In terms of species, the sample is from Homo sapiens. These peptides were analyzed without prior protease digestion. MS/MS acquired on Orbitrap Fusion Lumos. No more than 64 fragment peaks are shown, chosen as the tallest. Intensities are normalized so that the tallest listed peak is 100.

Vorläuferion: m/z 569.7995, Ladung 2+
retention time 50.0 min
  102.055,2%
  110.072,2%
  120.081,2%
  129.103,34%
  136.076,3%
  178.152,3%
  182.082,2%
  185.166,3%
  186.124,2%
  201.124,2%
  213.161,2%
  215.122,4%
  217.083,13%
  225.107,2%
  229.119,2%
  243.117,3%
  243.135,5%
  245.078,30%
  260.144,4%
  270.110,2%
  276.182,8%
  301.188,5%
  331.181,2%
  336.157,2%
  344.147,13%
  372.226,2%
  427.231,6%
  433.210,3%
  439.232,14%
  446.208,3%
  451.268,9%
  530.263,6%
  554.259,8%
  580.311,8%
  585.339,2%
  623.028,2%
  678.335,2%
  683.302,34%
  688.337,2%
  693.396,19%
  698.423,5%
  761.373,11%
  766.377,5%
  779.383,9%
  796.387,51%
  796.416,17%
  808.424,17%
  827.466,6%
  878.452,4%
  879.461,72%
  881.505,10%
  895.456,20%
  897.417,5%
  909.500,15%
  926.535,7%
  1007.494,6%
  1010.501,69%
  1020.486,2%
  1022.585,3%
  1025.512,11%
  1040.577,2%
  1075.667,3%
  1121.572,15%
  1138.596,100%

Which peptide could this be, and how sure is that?
KMADIEYRL - 99%

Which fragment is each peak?
1138.596 p, 879.461 y7, 1010.501 y8, 693.396 y5, 808.424 y6, 451.268 y3, 580.311 y4, 1007.494 b8, 260.144 b2, 136.076 Y immonium, 243.117 b2-NH3, 446.208 b4, 688.337 b6, 331.181 b3, 336.157 b6-NH3^2+, 102.055 E immonium
Likely co-fragmented peptide: DEVIEDTRY [z=2] - 182.082 y1, 245.078 b2, 344.147 b3, 439.232 y3, 554.259 y4, 683.302 y5, 796.387 y6, 895.456 y7